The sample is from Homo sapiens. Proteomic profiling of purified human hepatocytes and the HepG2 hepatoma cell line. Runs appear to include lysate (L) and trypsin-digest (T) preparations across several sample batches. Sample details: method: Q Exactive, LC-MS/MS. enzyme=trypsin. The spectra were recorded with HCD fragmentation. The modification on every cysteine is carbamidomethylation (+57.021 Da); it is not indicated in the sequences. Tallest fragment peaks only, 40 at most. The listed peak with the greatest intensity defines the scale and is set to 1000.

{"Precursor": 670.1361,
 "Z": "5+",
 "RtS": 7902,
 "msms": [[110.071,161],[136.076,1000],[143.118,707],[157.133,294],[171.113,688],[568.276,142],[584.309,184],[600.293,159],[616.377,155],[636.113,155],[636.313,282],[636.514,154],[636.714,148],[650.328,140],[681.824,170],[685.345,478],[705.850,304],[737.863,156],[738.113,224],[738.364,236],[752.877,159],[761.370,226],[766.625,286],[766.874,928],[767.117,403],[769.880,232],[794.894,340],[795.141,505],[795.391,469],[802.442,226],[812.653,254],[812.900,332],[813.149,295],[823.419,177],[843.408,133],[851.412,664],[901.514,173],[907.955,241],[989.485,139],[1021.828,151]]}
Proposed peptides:
1. VAIDTGYRHIDGAYIYQNEHEVGEAIREK, 90%
Formula: C147H224N42O48
Theoretical neutral mass: 3345.6378 Da
Error: +1.9 ppm
Share of listed intensity explained: 63%
Bond coverage: 11 of 28
From protein: Aldo-keto reductase family 1 member D1 (AKR1D1, P51857)
Position in protein: 43-71
Ion assignments:
110.071	imm(H)
136.076	imm(Y)
143.118	a2
171.113	b2
568.276	int(YIYQ)
584.309	y10(2+)
616.377	y5
636.113	y27(5+)
636.313	y27(5+) M+1
636.514	y27(5+) M+2
636.714	y27(5+) M+3
685.345	b13(2+)
705.850	y12(2+)
761.370	y13-NH3(2+)
766.874	b14(2+)
769.880	y13(2+)
802.442	y7
823.419	b15(2+)
851.412	y14(2+)
901.514	y8
907.955	y15(2+)
989.485	y16(2+)
1021.828	y26(3+)